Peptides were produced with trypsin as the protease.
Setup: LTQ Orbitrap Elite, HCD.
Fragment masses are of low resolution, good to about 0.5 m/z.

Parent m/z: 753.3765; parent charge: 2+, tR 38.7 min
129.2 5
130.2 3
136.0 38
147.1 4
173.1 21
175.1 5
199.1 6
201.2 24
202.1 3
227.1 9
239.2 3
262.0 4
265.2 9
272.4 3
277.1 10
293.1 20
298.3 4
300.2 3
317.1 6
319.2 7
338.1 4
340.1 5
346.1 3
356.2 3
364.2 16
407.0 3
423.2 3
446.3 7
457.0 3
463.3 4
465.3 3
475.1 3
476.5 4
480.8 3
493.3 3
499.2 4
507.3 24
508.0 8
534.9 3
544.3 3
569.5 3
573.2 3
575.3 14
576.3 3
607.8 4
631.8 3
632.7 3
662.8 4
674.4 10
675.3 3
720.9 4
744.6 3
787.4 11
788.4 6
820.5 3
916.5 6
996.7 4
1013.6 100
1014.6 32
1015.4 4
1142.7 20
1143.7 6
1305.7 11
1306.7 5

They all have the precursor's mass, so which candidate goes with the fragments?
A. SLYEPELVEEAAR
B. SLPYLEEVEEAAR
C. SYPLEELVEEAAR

SLYEPELVEEAAR, labeled A.

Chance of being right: 0.99
Identified fragments:
imm(Y): 136.0
a2: 173.1
y1: 175.1
b2: 201.2
y3-NH3: 300.2
y3: 317.1
b3-H2O: 346.1
b3: 364.2
y4: 446.3
a4: 465.3
b4: 493.3
y9^2: 507.3
y5: 575.3
y5 isotope: 576.3
y6: 674.4
y6 isotope: 675.3
y7: 787.4
y7 isotope: 788.4
y8: 916.5
y9: 1013.6
y9 isotope: 1014.6
y10: 1142.7
y10 isotope: 1143.7
y11: 1305.7
y11 isotope: 1306.7